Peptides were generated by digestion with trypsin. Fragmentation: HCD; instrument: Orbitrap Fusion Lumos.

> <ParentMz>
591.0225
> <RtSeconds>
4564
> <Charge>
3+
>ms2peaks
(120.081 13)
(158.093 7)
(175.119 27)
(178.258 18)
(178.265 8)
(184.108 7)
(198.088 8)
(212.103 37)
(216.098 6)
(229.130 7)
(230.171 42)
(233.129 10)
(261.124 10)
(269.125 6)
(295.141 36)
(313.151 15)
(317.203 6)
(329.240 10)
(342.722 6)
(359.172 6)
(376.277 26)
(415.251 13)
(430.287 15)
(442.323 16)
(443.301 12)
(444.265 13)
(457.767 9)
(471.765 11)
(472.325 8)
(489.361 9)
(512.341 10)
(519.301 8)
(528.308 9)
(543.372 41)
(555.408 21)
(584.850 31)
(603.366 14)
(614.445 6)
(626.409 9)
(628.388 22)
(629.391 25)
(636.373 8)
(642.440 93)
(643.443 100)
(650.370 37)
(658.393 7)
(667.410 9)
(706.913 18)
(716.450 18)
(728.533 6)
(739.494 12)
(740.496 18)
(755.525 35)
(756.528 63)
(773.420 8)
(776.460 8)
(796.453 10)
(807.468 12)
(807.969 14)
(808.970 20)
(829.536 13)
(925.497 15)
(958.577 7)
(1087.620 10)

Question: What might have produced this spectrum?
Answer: [TMT6plex]-ANLREEILMLLAR
Match probability: 99%

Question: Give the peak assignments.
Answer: 158.09 [y1-NH3], 175.12 [y1], 229.13 [y2-NH3], 230.17 [intact tag], 342.72 [b4(2+)], 415.25 [b2], 471.77 [b6(2+)], 472.33 [y4], 519.30 [b7-H2O(2+)], 528.31 [b7(2+)], 584.85 [b8(2+)], 603.37 [y5], 650.37 [b9(2+)], 667.41 [b4-NH3], 706.91 [b10(2+)], 716.45 [y6], 796.45 [b5-NH3], 829.54 [y7], 925.50 [b6-NH3], 958.58 [y8], 1087.62 [y9]

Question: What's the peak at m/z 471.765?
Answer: m/z 471.765 corresponds to b6(2+), i.e. the first 6 residues (ANLREE), charge 2+.

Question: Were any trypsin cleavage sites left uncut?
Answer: 1, after R4.

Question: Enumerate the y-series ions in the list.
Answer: y1, y4, y5, y6, y7, y8 and y9.